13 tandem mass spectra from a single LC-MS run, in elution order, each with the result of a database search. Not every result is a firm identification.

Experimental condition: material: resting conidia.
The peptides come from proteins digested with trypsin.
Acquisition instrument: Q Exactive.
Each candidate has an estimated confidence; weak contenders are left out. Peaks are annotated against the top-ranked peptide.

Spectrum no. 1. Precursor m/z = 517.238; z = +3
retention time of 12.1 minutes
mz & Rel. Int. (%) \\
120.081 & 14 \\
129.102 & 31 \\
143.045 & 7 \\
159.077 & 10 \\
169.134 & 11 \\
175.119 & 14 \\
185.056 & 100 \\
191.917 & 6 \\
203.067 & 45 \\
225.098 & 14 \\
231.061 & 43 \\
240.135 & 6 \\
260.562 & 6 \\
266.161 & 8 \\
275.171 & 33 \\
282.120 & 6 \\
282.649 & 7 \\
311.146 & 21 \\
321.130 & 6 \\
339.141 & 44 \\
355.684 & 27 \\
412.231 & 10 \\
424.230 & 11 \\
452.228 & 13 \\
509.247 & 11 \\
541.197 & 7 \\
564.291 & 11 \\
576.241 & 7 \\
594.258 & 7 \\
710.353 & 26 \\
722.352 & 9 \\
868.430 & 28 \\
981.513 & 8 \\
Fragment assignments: 275.17 y2 +KQ, 412.23 y3 +H, 710.35 y6 +PNS, 355.68 y6++, 868.43 y8 +GT, 981.51 y9 +I, 231.06 b2 +DD, 203.07 a2, 282.12 internal GSH, 321.13 internal NSH-H2O, 339.14 internal NSH, 564.29 internal PNSHK
Interpretation: DDGGSHIGTPNSHKQ [strong]
Calculated monoisotopic mass: 1548.6917 Da
Bond coverage: 6 of 14
Residues the ladder does not order: G3-H6, G8-T9, P10-S12, K14-Q15

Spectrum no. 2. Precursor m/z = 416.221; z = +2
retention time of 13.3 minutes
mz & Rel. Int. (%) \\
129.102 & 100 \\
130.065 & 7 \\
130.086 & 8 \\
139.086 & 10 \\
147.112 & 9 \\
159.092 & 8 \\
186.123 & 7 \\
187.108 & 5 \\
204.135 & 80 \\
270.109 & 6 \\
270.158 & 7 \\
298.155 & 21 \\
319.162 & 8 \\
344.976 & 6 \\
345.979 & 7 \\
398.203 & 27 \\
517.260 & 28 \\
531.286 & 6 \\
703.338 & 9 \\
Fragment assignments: 147.11 y1 +K, 204.14 y2 +G, 319.16 y3 +D, 517.26 y5 +TP, 703.34 y6 +W, 129.10 y1-H2O, 130.09 y1-NH3, 186.12 y2-H2O, 187.11 y2-NH3, 398.20 y4-H2O, 298.16 b2-NH3, 270.11 internal PDG, 159.09 Imm-W
Interpretation: KWTPDGK [very strong]
Calculated monoisotopic mass: 830.4287 Da
Bond coverage: 5 of 6
Residues the ladder does not order: T3-P4

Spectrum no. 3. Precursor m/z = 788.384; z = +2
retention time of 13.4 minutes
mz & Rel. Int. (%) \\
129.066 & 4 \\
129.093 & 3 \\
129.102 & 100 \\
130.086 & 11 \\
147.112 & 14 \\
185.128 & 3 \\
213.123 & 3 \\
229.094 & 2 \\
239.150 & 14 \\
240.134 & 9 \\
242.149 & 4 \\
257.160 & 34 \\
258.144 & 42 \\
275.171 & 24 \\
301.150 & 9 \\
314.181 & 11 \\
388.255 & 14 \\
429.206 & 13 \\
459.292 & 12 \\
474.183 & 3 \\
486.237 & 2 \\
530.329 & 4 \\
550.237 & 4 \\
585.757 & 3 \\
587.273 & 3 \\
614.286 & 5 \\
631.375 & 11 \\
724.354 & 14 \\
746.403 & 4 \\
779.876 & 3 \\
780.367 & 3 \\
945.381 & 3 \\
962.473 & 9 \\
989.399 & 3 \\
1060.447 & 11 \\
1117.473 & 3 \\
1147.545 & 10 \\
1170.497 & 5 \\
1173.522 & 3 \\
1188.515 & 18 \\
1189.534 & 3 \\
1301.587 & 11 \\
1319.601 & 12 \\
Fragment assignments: 147.11 y1 +K, 275.17 y2 +Q, 388.26 y3 +I, 459.29 y4 +A, 530.33 y5 +A, 631.38 y6 +T, 746.40 y7 +D, 962.47 y9 +TD, 1147.55 y11 +GQ, 1319.60 y13 +GD, 724.35 y14++ +K, 129.07 b2 +GA, 257.16 b3 +K, 314.18 b4 +G, 429.21 b5 +D, 614.29 b7 +GQ, 945.38 b10 +TDD, 1117.47 b12 +TA, 1188.52 b13 +A, 1301.59 b14 +I, 129.10 y1-H2O, 130.09 y1-NH3, 258.14 y2-NH3, 239.15 b3-H2O, 240.13 b3-NH3, 550.24 b12-H2O++, 1170.50 b13-H2O, 585.76 b13-H2O++, 779.88 p-NH3++, 185.13 internal AI, 242.15 internal IQ, 301.15 internal KGD
Interpretation: GAKGDGQTDDTAAIQK [very strong]
Calculated monoisotopic mass: 1574.7536 Da
Bond coverage: 12 of 15
Residues the ladder does not order: G1-A2, G6-Q7, T8-D9

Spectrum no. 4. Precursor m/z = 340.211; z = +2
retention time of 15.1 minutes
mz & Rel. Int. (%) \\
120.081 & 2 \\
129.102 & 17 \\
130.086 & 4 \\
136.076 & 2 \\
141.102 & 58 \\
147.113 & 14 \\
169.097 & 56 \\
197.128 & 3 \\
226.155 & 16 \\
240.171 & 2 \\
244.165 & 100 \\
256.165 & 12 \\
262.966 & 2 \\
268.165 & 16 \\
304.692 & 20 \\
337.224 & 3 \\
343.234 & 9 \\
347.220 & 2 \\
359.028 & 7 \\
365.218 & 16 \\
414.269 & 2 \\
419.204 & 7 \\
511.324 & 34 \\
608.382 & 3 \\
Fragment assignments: 147.11 y1 +K, 244.17 y2 +P, 343.23 y3 +V, 414.27 y4 +A, 511.32 y5 +P, 256.17 y5++, 608.38 y6 +P, 304.69 y6++, 169.10 b2 +AP, 129.10 y1-H2O, 130.09 y1-NH3, 226.16 y2-H2O, 141.10 a2, 197.13 internal VP, 268.17 internal PAV, 365.22 internal PPAV
Interpretation: APPAVPK [very strong]
Calculated monoisotopic mass: 678.4065 Da
Bond coverage: 6 of 6
Residues the ladder does not order: none

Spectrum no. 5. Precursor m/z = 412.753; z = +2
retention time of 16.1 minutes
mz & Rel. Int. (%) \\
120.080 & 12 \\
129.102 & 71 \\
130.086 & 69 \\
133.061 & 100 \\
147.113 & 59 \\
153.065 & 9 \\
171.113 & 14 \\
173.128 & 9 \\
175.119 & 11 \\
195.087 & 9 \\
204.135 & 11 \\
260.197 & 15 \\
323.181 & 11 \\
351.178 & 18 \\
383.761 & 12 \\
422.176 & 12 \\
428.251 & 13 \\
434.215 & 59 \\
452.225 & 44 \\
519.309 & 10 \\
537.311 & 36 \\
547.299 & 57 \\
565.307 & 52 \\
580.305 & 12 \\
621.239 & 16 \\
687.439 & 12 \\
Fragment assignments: 147.11 y1 +K, 260.20 y2 +I, 687.44 y7, 195.09 b2 +HG, 351.18 b4 +GV, 452.23 b5 +T, 565.31 b6 +L, 129.10 y1-H2O, 130.09 y1-NH3, 434.22 b5-H2O, 547.30 b6-H2O, 323.18 a4, 537.31 a6
Interpretation: HGGVTLIK [very strong]
Calculated monoisotopic mass: 823.4916 Da
Bond coverage: 6 of 7
Residues the ladder does not order: G3-V4

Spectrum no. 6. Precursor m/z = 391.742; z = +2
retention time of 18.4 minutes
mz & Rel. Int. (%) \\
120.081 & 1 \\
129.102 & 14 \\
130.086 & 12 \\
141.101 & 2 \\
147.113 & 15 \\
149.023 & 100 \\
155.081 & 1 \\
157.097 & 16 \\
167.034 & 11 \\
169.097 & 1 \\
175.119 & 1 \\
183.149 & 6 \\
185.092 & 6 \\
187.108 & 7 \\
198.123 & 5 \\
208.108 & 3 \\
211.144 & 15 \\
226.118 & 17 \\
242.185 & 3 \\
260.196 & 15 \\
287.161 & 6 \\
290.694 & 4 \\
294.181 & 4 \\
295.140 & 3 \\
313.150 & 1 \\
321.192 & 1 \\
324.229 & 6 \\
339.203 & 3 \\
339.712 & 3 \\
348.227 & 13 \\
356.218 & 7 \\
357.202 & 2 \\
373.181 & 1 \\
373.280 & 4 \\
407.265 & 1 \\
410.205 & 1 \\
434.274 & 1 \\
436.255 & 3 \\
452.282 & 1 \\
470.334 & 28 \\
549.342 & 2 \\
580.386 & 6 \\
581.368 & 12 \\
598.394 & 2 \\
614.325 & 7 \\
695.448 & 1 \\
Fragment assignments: 147.11 y1 +K, 260.20 y2 +L, 373.28 y3 +L, 470.33 y4 +P, 598.39 y5 +Q, 695.45 y6 +P, 348.23 y6++, 185.09 b2 +SP, 313.15 b3 +Q, 410.21 b4 +P, 129.10 y1-H2O, 130.09 y1-NH3, 242.19 y2-H2O, 581.37 y5-NH3, 339.71 y6-NH3++, 295.14 b3-H2O, 157.10 a2, 324.23 internal PLL, 339.20 internal QPL, 436.26 internal PQPL, 549.34 internal PQPLL
Interpretation: SPQPLLK [very strong]
Calculated monoisotopic mass: 781.4698 Da
Bond coverage: 6 of 6
Residues the ladder does not order: none

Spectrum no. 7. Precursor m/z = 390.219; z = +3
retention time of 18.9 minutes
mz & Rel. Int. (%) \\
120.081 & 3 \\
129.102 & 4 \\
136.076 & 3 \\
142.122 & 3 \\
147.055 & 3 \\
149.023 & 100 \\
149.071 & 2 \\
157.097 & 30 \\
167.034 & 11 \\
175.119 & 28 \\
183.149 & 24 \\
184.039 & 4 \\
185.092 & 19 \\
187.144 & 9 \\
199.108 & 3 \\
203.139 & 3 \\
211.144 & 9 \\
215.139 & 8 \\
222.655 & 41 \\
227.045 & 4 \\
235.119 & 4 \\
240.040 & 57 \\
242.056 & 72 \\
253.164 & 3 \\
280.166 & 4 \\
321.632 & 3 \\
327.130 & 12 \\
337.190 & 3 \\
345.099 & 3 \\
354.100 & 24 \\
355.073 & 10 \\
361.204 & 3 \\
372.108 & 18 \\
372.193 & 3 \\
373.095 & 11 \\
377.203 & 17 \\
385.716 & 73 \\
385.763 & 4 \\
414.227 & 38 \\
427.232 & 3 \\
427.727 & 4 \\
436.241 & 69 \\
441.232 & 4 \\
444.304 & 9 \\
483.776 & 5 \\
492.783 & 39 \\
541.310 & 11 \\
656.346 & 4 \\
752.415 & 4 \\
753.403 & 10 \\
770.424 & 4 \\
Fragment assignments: 175.12 y1 +R, 444.30 y3 +LR, 222.66 y3++, 280.17 y4++ +D, 337.19 y5++ +N, 770.42 y6 +P, 385.72 y6++, 436.24 y7++ +T, 492.78 y8++ +I, 541.31 y9++ +P, 185.09 b2 +SP, 656.35 y5-NH3, 752.42 y6-H2O, 753.40 y6-NH3, 377.20 y6-NH3++, 427.23 y7-H2O++, 427.73 y7-NH3++, 483.78 y8-H2O++, 157.10 a2, 183.15 internal PI-CO, 187.14 internal IT-CO, 199.11 internal TP, 211.14 internal PI, 215.14 internal IT, 327.13 internal PND
Interpretation: SPITPNDLRR [very strong]
Calculated monoisotopic mass: 1167.6360 Da
Bond coverage: 8 of 9
Residues the ladder does not order: L8-R9

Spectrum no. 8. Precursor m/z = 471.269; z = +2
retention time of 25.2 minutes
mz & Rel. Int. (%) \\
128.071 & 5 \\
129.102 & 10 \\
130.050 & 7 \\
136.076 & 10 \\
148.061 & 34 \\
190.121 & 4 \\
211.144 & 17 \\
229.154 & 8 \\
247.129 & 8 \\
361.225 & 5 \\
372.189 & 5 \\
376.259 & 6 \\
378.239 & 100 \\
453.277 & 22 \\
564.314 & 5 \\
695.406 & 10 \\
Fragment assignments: 148.06 y1 +E, 247.13 y2 +V, 453.28 b5, 695.41 b7 +IE, 130.05 y1-H2O
Interpretation: GGKPIIEVE [moderate]

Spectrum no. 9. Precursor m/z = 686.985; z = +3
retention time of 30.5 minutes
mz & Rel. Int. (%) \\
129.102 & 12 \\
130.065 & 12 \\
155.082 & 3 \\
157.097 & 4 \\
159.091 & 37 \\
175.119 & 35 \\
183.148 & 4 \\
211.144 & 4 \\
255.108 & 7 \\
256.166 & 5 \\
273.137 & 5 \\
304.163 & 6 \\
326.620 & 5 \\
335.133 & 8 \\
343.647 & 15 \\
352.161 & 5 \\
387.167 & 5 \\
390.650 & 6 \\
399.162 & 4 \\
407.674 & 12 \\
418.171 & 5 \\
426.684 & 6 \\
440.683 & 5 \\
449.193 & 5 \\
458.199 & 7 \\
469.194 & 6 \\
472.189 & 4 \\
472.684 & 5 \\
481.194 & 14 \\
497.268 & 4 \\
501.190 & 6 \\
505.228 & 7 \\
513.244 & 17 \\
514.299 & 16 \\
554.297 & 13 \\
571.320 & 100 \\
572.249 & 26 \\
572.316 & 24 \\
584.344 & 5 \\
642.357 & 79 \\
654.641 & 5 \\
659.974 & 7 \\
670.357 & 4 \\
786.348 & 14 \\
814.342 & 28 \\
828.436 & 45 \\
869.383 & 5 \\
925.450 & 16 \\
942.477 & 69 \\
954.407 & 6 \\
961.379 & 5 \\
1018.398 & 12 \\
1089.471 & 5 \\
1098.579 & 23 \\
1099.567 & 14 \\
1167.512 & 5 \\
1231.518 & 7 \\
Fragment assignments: 175.12 y1 +R, 304.16 y2 +E, 514.30 y4 +PI, 571.32 y5 +G, 642.36 y6 +A, 828.44 y7 +W, 942.48 y8 +N, 1098.58 y10 +GV, 387.17 b3 +DRD, 458.20 b4 +A, 572.25 b5 +N, 343.65 b6++ +N, 814.34 b7 +Q, 407.67 b7++, 961.38 b8 +M[Oxidation], 481.19 b8++, 1018.40 b9 +G, 1231.52 b11 +VN, 497.27 y4-NH3, 554.30 y5-NH3, 925.45 y8-NH3, 255.11 b2-NH3, 335.13 b6-NH3++, 399.16 b7-NH3++, 472.19 b8-H2O++, 472.68 b8-NH3++, 954.41 b9-CH4SO, 501.19 b9-NH3++, 1167.51 b11-CH4SO, 869.38 b16-H2O++, 786.35 a7, 129.10 internal GV-CO, 155.08 internal GP, 157.10 internal GV, 183.15 internal PI-CO, 211.14 internal PI, 159.09 Imm-W
Interpretation: DRDANNQM[Oxidation]GVNWAGPIER [very strong]
Calculated monoisotopic mass: 2057.9337 Da
Bond coverage: 14 of 17
Residues the ladder does not order: D1-D3, P15-I16

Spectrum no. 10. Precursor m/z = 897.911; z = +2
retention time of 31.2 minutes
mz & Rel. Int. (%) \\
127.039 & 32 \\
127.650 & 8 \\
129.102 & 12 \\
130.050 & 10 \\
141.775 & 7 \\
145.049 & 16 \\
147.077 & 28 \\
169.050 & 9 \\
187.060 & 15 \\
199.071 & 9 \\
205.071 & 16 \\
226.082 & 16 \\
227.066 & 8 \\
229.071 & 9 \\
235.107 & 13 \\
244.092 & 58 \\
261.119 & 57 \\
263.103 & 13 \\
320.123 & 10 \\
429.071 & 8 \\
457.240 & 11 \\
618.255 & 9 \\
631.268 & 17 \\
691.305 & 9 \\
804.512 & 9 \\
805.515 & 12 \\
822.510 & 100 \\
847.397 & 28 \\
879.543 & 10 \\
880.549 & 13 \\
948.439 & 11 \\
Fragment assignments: 147.08 y1 +Q, 261.12 y2 +N, 263.10 b2 +DF, 320.12 b3 +G, 691.31 b7, 847.40 b9 +GV, 948.44 b10 +T, 130.05 y1-NH3, 244.09 y2-NH3, 631.27 b13-H2O++, 235.11 a2
Interpretation: DFGAKGDGVTDDTAAINQ [strong]
Calculated monoisotopic mass: 1793.8068 Da
Bond coverage: 7 of 17
Residues the ladder does not order: D1-F2, A4-D7, G8-V9, D11-I16

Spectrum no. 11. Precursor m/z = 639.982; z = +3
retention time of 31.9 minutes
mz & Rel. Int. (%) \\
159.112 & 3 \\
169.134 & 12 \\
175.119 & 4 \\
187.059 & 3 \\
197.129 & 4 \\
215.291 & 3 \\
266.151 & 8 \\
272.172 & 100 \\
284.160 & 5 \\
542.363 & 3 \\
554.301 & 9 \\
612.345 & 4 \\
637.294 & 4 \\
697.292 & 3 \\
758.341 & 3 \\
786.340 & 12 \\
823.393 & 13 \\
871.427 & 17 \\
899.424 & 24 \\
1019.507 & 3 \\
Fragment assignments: 175.12 y1 +R, 272.17 y2 +P, 637.29 y5 +SYD, 823.39 y7 +SV, 1019.51 y9 +PV, 786.34 b7, 899.42 b8 +I, 697.29 b6-H2O, 758.34 a7, 871.43 a8, 169.13 internal PV-CO, 197.13 internal PV, 266.15 internal PVS-H2O, 284.16 internal PVS
Interpretation: ENEARDAIPVSVSYDPR [strong]
Calculated monoisotopic mass: 1916.9228 Da
Bond coverage: 6 of 16
Residues the ladder does not order: E1-A7, P9-V10, S11-V12, S13-D15

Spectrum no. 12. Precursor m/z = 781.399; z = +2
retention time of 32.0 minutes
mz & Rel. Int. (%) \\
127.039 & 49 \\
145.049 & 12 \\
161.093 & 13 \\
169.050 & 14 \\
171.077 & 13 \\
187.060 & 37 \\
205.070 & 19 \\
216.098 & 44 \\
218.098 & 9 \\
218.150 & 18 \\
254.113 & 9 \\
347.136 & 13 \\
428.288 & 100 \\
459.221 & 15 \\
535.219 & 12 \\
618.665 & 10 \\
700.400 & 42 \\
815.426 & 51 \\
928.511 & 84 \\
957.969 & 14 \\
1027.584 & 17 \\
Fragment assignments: 218.15 y2 +AK, 428.29 y4 +PI, 700.40 y7 +GNT, 815.43 y8 +N[Deamidated], 928.51 y9 +L, 1027.58 y10 +V, 535.22 b5, 171.08 b2-H2O, 161.09 a2, 216.10 internal TN, 347.14 internal TNM
Interpretation: STTNMVLN[Deamidated]GNTPIAK [strong]
Calculated monoisotopic mass: 1560.7818 Da
Bond coverage: 6 of 14
Residues the ladder does not order: S1-M5, G9-T11, P12-I13, A14-K15

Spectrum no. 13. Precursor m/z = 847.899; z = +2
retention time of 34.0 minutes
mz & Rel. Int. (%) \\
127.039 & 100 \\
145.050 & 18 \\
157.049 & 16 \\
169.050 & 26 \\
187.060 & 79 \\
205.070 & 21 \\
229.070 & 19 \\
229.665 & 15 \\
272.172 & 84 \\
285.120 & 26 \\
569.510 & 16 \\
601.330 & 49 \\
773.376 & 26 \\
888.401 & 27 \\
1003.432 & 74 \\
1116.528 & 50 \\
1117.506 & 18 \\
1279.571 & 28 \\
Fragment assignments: 272.17 y2 +PR, 601.33 y5 +SIE, 773.38 y7 +GD, 888.40 y8 +D, 1003.43 y9 +D, 1116.53 y10 +L, 1279.57 y11 +Y, 285.12 b4-H2O
Interpretation: ASGSLYLDDGDSIEPR [strong]
Calculated monoisotopic mass: 1693.7795 Da
Bond coverage: 7 of 15
Residues the ladder does not order: A1-L5, G10-D11, S12-E14, P15-R16